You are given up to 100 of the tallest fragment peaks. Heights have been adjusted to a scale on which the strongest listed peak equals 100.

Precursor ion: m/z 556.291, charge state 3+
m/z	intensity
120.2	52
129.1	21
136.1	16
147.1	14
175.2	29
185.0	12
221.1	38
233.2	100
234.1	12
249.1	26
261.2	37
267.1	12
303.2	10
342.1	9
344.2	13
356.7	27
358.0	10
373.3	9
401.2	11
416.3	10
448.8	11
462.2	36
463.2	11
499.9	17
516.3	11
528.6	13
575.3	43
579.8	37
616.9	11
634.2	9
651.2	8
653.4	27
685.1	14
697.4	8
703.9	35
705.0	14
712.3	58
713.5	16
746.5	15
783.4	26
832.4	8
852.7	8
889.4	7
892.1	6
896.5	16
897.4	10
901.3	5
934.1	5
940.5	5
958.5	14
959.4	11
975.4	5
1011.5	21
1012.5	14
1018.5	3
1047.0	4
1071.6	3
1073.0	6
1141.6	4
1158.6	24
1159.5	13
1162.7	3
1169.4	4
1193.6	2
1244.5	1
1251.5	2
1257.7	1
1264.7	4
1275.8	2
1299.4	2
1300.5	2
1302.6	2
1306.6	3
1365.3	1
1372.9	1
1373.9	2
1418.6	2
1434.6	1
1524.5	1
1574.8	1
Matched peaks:
233.2	a2
712.3	y6
120.2	imm(F)
575.3	y5
261.2	b2
579.8	y10(2+)
462.2	y4
703.9	y12(2+)
175.2	y1
356.7	y6(2+)
653.4	y11(2+)
783.4	y7
1158.6	y10
1011.5	y9
896.5	y8
713.5	y6+i
1012.5	y9+i
1159.5	y10+i
344.2	b3-18
463.2	y4+i
448.8	y8(2+)
897.4	y8+i
1141.6	y10-17
1264.7	a11
Best match: FLTFFDLAHISAER
Estimated probability: 99%
Elemental formula: C79H115N19O21
Calculated mass: 1665.8515 Da
Share of listed intensity explained: 59%
Cleavages seen: 10 of 13
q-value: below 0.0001
Precursor neutral mass: 1665.851 Da

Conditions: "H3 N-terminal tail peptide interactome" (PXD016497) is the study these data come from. In terms of species, the sample is from Xenopus laevis. Digestion protease: trypsin. The measurements used Orbitrap Fusion as the mass spectrometer and HCD for fragmentation. Low-resolution MS/MS; allow 0.5 m/z on fragment masses.